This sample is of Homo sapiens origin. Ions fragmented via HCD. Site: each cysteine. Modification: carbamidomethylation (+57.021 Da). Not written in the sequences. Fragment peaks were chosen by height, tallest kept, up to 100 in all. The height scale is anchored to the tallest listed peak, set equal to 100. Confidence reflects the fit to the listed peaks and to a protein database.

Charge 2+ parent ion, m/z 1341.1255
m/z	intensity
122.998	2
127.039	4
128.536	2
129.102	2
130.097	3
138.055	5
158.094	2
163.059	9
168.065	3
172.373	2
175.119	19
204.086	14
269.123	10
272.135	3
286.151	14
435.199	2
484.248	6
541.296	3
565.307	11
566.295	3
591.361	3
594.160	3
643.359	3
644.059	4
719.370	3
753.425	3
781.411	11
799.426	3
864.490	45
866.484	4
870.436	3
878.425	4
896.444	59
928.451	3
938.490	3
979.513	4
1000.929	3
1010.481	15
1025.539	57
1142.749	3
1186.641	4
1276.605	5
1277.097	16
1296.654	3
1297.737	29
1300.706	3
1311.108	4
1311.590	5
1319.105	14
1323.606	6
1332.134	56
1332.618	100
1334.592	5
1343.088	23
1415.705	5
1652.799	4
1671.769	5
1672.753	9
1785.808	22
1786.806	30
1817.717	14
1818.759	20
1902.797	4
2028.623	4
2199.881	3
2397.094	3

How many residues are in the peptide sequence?
23 residues in total.

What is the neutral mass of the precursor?
2680.236 Da, i.e. (m/z − 1.00728) × 2.

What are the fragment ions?
y1 +R 175.119
y4 +LYN 565.307
y7 +SLV 864.490
y8 +D 979.513
y11 +TSE 1296.654
y14 +NCT 1671.769
y15 +N 1785.808
y22²⁺ 1276.605
b2 +ER 286.151
b4 +PT 484.248
b7 +PSL 781.411
b8 +N[Deamidated] 896.444
b9 +N 1010.481
y1-NH3 158.094
y2-NH3 272.135
y3-NH3 435.199
b2-NH3 269.123
b8-H2O 878.425
b18-NH3²⁺ 1000.929
a7 753.425
prec-H2O²⁺ 1332.134
prec-NH3²⁺ 1332.618
y15 13C 1786.806

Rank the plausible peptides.
ERPTPSLN[Deamidated]NNCTTSEDSLVLYNR (confidence 0.98)

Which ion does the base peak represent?
The peak at m/z 1332.618 is assigned to prec-NH3²⁺, which represents the whole peptide after loss of ammonia.

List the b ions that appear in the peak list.
b2, b4, b7, b8 and b9.

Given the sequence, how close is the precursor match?
The calculated m/z is 1341.1272, so the error is -1.3 ppm.